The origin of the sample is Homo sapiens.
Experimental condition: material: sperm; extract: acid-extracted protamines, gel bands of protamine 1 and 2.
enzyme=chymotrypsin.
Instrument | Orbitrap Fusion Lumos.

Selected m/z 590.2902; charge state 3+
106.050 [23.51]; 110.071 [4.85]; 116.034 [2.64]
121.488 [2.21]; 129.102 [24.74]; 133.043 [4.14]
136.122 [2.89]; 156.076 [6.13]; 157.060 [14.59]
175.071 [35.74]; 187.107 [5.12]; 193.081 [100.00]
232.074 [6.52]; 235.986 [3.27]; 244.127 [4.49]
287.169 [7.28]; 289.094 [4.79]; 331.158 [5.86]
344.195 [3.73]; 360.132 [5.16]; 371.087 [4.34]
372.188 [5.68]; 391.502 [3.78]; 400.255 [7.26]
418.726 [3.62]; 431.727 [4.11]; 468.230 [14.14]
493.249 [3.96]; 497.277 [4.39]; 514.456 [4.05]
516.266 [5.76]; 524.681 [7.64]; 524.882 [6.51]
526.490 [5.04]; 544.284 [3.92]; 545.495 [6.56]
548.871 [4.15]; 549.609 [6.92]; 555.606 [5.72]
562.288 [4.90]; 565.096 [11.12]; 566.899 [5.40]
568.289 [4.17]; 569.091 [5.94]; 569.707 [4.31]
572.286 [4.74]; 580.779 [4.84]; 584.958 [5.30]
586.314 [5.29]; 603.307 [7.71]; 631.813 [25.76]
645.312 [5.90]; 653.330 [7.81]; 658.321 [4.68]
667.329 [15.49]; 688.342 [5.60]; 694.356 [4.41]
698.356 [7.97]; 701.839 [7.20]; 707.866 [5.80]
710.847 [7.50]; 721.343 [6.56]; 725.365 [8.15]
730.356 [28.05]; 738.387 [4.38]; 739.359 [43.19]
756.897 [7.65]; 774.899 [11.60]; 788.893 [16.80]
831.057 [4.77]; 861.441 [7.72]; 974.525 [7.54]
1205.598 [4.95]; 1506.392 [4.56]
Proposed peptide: GTKIKDAM(+15.99)IC(+57.02)AGASGVSS
Confidence: 99%
Modified residues: oxidation on M8 and carbamidomethylation on C10; Error: -0.4 ppm; Bonds covered: 11 of 17; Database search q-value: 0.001; Source protein: Chymotrypsinogen A (P00766); Location: 173-190; Order not shown by the fragments: G1-K3, K5-M8, C10-A11
Marked peaks: 106.050 y1, 133.043 imm C(cam), 175.071 y2-H2O, 187.107 int. VS, 193.081 y2, 232.074 int. C(+57.02)A, 244.127 int. KD, 287.169 b3, 289.094 int. C(+57.02)AG, 331.158 y4-H2O, 360.132 int. C(+57.02)AGA, 400.255 b4, 603.307 b11^2+, 631.813 b12^2+, 658.321 b13-H2O^2+, 667.329 b13^2+, 701.839 b14-H2O^2+, 710.847 b14^2+, 730.356 b15-H2O^2+, 739.359 b15^2+, 788.893 b16^2+, 861.441 b8, 974.525 b9, 1205.598 b11